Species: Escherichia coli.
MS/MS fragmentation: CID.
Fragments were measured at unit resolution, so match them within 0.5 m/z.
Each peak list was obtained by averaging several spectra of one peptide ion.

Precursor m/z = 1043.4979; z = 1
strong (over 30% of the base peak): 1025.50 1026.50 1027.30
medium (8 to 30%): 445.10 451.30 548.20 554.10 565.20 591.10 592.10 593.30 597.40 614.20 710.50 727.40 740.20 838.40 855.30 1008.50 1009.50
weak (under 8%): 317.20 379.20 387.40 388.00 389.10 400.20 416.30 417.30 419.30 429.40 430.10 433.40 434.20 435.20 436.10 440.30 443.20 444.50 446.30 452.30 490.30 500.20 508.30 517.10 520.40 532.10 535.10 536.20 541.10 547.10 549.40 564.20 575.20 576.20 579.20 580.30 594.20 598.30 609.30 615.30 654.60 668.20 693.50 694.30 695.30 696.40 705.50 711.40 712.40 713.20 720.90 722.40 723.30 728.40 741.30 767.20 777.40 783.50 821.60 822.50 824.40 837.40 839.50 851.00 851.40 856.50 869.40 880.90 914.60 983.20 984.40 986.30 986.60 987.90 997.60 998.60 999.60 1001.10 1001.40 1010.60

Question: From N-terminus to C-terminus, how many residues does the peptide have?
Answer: Residue count: 8.

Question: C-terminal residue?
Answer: That is arginine (R).

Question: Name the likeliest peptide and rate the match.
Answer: GMQLYFER
Chance of being right: 0.99
Other candidates: none

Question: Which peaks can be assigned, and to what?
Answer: 451.30 = y3; 614.20 = y4; 727.40 = y5; 855.30 = y6; 740.20 = b6; 838.40 = y6-NH3; 565.20 = a5; 1025.50 = parent-H2O; 1026.50 = parent-NH3; 452.30 = y3 13C; 615.30 = y4 13C; 728.40 = y5 13C; 741.30 = b6 13C; 839.50 = y6-NH3 13C

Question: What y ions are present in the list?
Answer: y3, y4, y5 and y6.

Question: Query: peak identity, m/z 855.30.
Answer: The ion y6 gives the peak at m/z 855.30; it corresponds to the last 6 residues (QLYFER), charge 1+.